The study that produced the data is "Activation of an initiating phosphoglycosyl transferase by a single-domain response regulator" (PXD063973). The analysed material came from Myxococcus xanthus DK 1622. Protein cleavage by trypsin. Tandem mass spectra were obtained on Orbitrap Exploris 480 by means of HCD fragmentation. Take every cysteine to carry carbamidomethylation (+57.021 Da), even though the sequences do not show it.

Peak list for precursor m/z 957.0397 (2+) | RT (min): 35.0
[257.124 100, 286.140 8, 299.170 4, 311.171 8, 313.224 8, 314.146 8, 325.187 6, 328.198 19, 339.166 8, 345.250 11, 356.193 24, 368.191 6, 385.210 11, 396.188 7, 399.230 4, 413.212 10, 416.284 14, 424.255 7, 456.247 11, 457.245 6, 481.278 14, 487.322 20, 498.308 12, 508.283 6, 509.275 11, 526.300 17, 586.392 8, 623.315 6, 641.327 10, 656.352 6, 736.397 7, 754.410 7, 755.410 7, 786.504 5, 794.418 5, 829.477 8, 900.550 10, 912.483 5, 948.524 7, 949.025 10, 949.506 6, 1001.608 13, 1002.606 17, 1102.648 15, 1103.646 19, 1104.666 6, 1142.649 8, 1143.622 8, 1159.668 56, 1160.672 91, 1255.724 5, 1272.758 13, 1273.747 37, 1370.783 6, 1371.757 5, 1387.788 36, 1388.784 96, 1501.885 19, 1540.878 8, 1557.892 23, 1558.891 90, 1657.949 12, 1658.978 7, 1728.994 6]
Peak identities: 345.250 = y3, 416.284 = y4, 487.322 = y5, 586.392 = y6, 786.504 = y8, 900.550 = y9, 1001.608 = y10, 1102.648 = y11, 1159.668 = y12, 1272.758 = y13, 1387.788 = y14, 1557.892 = y16, 257.124 = b3, 356.193 = b4, 413.212 = b5, 526.300 = b6, 641.327 = b7, 754.410 = b8, 912.483 = b10, 1142.649 = y12-NH3, 1255.724 = y13-NH3, 1540.878 = y16-NH3, 339.166 = b4-NH3, 396.188 = b5-NH3, 508.283 = b6-H2O, 509.275 = b6-NH3, 623.315 = b7-H2O, 736.397 = b8-H2O, 794.418 = b9-NH3, 328.198 = a4, 498.308 = a6, 948.524 = precursor-NH3++, 286.140 = internal GID, 299.170 = internal QAV, 385.210 = internal VGID, 949.025 = precursor-NH3++ 13C, 1103.646 = y11 13C
Leading candidate: GQAVGIDLGTTNSLVAAVVK
Match probability: 99%
Molecular formula: C83H145N23O28
Theoretical neutral mass: 1912.0629 Da
Mass error: +1.0 ppm
Bond coverage: 14 of 19
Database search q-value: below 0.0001
Protein match: Chaperone protein HscA homolog (hscA, Q1D2G2)
Order not fixed by the main ion series: G1-A3, S13-L14, V18-K20